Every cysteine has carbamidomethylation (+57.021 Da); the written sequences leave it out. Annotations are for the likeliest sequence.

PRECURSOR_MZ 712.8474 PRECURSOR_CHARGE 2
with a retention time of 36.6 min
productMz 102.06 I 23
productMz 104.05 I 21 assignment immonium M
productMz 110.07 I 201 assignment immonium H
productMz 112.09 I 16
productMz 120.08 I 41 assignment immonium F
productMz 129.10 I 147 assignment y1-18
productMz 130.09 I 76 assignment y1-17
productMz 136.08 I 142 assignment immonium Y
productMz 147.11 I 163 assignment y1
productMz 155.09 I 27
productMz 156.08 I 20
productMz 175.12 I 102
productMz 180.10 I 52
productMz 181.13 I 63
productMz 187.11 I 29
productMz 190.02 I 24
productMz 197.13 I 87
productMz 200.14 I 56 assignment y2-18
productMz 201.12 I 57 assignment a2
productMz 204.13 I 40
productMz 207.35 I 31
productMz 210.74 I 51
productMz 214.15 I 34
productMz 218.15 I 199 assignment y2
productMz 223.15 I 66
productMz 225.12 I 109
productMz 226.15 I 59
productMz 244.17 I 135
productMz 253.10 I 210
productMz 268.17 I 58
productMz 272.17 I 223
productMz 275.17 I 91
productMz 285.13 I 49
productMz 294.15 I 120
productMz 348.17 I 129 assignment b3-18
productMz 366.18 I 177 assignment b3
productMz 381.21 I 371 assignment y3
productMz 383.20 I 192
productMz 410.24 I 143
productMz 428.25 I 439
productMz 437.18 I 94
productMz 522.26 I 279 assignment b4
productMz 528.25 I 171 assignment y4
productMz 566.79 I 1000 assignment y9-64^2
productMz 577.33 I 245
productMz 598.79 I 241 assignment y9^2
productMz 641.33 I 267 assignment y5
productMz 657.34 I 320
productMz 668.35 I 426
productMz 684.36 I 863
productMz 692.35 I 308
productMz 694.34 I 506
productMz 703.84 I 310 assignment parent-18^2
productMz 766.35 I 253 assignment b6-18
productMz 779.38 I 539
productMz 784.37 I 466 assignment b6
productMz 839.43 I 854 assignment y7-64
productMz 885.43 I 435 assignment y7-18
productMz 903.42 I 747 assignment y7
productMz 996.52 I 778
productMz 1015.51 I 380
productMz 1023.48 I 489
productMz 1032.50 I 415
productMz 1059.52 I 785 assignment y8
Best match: LDHK[+27.9949]FDLM[+15.9949]YAK [fairly high, 90%]
Modified residues: formylation on K4 and oxidation on M8
Matched intensity: 49%
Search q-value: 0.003

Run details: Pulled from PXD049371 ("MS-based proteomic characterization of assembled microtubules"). Organism of origin: Bos taurus. For digestion, trypsin was used. Run on Q Exactive HF.